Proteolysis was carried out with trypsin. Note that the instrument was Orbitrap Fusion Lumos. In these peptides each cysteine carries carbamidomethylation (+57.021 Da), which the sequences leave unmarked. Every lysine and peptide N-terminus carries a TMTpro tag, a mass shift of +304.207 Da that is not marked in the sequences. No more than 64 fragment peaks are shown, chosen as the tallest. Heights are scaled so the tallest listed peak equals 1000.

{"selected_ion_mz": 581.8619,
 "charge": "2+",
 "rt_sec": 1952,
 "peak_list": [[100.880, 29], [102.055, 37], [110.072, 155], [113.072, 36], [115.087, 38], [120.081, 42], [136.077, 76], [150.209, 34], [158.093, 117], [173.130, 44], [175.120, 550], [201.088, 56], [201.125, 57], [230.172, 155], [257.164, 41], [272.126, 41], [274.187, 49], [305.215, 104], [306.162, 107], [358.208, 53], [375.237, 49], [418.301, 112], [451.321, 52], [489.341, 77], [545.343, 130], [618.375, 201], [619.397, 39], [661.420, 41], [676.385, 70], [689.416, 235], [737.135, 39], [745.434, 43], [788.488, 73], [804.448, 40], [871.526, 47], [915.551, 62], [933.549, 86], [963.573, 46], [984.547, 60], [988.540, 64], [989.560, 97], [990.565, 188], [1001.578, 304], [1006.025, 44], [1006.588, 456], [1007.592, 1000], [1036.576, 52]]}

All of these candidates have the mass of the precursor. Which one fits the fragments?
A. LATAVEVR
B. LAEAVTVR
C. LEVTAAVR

B
The number of matched b and y ions is 6 for A, 10 for B and 4 for C.

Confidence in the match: very high
Fragment annotation: 175.120 [y1], 689.416 [b4], 618.375 [b3], 545.343 [y5], 158.093 [y1-NH3], 418.301 [b1], 305.215 [cleaved tag], 489.341 [b2], 788.488 [b5], 358.208 [y3-NH3], 274.187 [y2], 375.237 [y3], 871.526 [b6-H2O], 745.434 [y7], 272.126 [int. AEA], 257.164 [y2-NH3], 661.420 [a4], 102.055 [imm E]